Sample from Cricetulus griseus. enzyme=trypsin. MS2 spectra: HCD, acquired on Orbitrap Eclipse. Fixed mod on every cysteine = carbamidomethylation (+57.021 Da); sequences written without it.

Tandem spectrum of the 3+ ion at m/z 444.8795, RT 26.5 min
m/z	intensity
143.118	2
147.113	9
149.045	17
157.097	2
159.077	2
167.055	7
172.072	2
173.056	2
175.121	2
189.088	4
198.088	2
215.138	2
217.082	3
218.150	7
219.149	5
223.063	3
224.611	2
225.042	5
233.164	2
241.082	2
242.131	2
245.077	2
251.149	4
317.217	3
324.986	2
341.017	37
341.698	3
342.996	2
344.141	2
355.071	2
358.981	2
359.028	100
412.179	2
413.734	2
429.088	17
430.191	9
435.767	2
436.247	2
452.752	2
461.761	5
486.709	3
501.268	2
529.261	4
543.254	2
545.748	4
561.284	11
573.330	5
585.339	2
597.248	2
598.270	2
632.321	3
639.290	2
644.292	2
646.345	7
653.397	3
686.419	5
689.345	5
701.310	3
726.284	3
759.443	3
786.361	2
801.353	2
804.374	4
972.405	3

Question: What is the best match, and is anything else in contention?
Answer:
#1 KGDEVDGADEVAK - 99%

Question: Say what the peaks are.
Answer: 147.11 [y1 +K], 218.15 [y2 +A], 317.22 [y3 +V], 561.28 [y5 +DE], 632.32 [y6 +A], 689.35 [y7 +G], 804.37 [y8 +D], 430.19 [b4], 529.26 [b5 +V], 644.29 [b6 +D], 701.31 [b7 +G], 786.36 [y8-H2O], 412.18 [b4-H2O], 501.27 [a5]

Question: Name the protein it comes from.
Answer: Poly [ADP-ribose] polymerase 1 (PARP1, Q9R152), residues 209 to 221; number of other genes with the same peptide: 2.

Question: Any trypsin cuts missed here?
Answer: Missed after K1; count 1.

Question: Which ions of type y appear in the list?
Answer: y1, y2, y3, y5, y6, y7 and y8.